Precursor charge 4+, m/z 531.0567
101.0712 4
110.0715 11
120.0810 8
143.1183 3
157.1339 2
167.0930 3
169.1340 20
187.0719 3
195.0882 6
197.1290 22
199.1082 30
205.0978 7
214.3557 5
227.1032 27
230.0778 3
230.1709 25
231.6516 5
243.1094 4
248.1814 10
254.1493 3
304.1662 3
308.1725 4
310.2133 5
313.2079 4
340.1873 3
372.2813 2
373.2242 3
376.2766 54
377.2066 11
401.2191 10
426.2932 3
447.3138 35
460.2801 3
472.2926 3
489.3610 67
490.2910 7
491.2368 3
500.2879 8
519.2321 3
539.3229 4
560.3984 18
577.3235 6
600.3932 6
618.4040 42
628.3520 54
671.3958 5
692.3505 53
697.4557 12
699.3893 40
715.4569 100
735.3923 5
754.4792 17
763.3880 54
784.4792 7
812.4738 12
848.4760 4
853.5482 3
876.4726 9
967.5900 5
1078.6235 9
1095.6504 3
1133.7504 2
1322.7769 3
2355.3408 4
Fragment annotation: y1 = 376.2766 | y2 = 447.3138 | y3 = 560.3984 | y4 = 697.4557 | y5 = 754.4792 | y6 = 853.5482 | y7 = 967.5900 | y8 = 1095.6504 | y11 = 1322.7769 | b2 = 205.0978 | b3 = 304.1662 | b4 = 401.2191 | b5 = 500.2879 | y8-NH3 = 1078.6235 | a4 = 373.2242 | a5 = 472.2926 | int DGG = 230.0778 | int GVP = 254.1493 | int GHI = 308.1725 | int PVI = 310.2133 | immonium Q = 101.0712 | immonium H = 110.0715 | immonium F = 120.0810 | tag ion = 230.1709
Assignment: FGVPVIADGGIQNVGHIAK[TMT6plex]
ID confidence: 99%
Formula: C94[13C]4H158N25[15N]O26
Monoisotopic mass: 2120.1945 Da
Error: +1.5 ppm
Cleavages seen: 13 of 18
Protein: Inosine-5'-monophosphate dehydrogenase 2 (IMPDH2, P12268)
Residues: 357-375
Taxon: Homo sapiens
Neutral mass: 2120.198 Da
Order taken from the database: F1-G2, I6-D8, G9-I11

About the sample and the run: Organism of origin: Homo sapiens. Sample conditions: strain: iPSC line with NKX2-1 GFP and SFTPC tdTomato reporters; material: iPSC-derived alveolar epithelial type 2 cells; genotype: doxycycline-inducible KRAS G12D in AAVS1; extract: whole proteome; tmt mix: doxycycline vs vehicle. The protease here was trypsin. Instrument of acquisition: Q Exactive HF-X. Charge deconvolution was applied to those fragments whose charge was readable.